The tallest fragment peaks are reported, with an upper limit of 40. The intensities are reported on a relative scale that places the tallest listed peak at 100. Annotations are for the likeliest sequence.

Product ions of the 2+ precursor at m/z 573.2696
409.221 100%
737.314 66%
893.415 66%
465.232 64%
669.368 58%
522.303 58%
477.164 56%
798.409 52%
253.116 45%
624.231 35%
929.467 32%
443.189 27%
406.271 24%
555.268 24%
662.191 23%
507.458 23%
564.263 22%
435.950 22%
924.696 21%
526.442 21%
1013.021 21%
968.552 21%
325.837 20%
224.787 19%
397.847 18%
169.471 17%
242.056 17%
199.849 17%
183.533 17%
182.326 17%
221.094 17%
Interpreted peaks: 253.116 y2, 409.221 y3, 465.232 y7^2, 477.164 b4, 522.303 y4, 564.263 p-H2O^2, 624.231 b5, 669.368 y5, 737.314 b6, 798.409 y6, 893.415 b7
Match: DTMEFIRSF
Chance of being right: 99%
Mods: none
Formula: C51H76N12O16S
Calculated monoisotopic mass: 1144.5223 Da
Explained intensity: 60%
Bonds covered: 6 of 8
Protein: Centriolar coiled-coil protein of 110 kDa (CCP110, O43303)
Organism: Homo sapiens

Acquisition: This one is from Homo sapiens. Experimental condition: material: peripheral blood mononuclear cells; clinical group: acute myeloid leukemia; extract: HLA-bound peptides (immunoprecipitation). The spectra come from peptides that were not subjected to protease digestion. Fragmentation was done with CID.